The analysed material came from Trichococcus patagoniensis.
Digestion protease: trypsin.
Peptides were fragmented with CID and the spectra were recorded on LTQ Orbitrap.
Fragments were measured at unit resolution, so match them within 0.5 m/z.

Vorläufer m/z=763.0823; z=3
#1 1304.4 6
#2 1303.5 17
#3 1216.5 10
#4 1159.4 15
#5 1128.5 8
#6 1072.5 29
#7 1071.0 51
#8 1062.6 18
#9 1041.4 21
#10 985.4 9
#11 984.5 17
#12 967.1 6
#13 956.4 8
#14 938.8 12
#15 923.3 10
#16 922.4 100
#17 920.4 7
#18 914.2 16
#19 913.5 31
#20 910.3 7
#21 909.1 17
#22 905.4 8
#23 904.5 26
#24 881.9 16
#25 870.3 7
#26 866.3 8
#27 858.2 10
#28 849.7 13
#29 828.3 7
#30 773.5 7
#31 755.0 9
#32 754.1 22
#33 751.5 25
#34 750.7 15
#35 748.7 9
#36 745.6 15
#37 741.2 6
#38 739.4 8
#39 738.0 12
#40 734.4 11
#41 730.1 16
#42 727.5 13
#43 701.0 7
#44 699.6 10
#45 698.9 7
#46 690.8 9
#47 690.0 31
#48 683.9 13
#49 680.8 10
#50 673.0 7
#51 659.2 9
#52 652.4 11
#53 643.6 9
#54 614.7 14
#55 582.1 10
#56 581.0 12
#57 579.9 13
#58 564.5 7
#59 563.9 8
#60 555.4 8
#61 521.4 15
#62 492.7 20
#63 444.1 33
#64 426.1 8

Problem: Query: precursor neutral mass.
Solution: The m/z less the proton mass (1.00728), all multiplied by 3, is 2286.225 Da.

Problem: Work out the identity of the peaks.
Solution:
444.1: y4
659.2: y6
773.5: y7
984.5: y9
492.7: y9^2+
1041.4: y10
521.4: y10^2+
1128.5: y11
690.0: y13^2+
739.4: y14^2+
881.9: y17^2+
938.8: y18^2+
1072.5: b10
1159.4: b11
1303.5: b13
652.4: b13^2+
701.0: b14^2+
858.2: b17^2+
922.4: b18^2+
1071.0: b21^2+
426.1: y4-18
870.3: y8-17
614.7: b12-18^2+
748.7: b15-18^2+
913.5: b18-18^2+
985.4: y9 M+1
1304.4: b13 M+1

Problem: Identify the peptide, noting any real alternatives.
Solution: GKIIIGDLVYSSGPNNSQPSIK (0.99)